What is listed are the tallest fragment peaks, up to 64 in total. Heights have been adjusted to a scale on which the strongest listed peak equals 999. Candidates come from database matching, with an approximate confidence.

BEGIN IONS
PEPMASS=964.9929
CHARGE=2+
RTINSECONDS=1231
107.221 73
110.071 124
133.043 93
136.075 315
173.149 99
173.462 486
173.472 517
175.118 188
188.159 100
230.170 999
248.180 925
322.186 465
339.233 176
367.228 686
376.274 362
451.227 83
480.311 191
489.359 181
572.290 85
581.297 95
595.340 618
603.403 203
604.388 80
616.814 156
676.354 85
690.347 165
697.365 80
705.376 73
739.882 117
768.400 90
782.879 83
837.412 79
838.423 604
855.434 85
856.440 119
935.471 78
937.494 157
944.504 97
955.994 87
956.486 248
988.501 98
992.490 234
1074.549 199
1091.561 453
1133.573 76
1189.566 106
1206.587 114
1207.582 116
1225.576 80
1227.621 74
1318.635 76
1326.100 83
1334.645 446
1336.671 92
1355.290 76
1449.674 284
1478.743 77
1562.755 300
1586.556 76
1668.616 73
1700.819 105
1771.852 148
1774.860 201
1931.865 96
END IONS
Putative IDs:
- (+229.16)-HIDQDVHSAFVEFR, 0.99
Modified residues: a TMT 6/10/11-plex tag on the N-terminus | Chemical formula: C84[13C]4H130N23[15N]O25 | Calculated monoisotopic mass: 1927.9743 Da | Precursor mass error: -1.6 ppm | Cleavages seen: 13 of 13 | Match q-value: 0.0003 | From protein: Uncharacterized protein (CTHT_0055930, G0SC49) | Species: Chaetomium thermophilum | Neutral mass: 1927.971 Da
Fragment matches: 175.118 (y1 +R); 322.186 (y2 +F); 451.227 (y3 +E); 697.365 (y5 +FV); 768.400 (y6 +A); 855.434 (y7 +S); 992.490 (y8 +H); 1091.561 (y9 +V); 1206.587 (y10 +D); 1334.645 (y11 +Q); 1449.674 (y12 +D); 1562.755 (y13 +I); 367.228 (b1 +(+229.16)-H); 480.311 (b2 +I); 595.340 (b3 +D); 838.423 (b5 +QD); 937.494 (b6 +V); 1074.549 (b7 +H); 581.297 (b8++ +S); 616.814 (b9++ +A); 690.347 (b10++ +F); 1478.743 (b11 +V); 739.882 (b11++); 1189.566 (y10-NH3); 572.290 (b8-H2O++); 339.233 (a1); 955.994 (p-H2O++); 956.486 (p-NH3++); 110.071 (imm(H)); 230.170 (intact tag); 1207.582 (y10 13C)

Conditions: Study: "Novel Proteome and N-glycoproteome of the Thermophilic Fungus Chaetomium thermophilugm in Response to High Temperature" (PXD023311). Taxon: Thermochaetoides thermophila. Sample conditions: strain: CGMCC 3.17990; material: mycelium; medium: CCM medium; time: 3 days growth; temperature: 30, 50 and 55 °C mixed in one TMT set; fraction: 13. Cleavage enzyme: trypsin. MS instrument: Q Exactive Plus | fragmentation: HCD.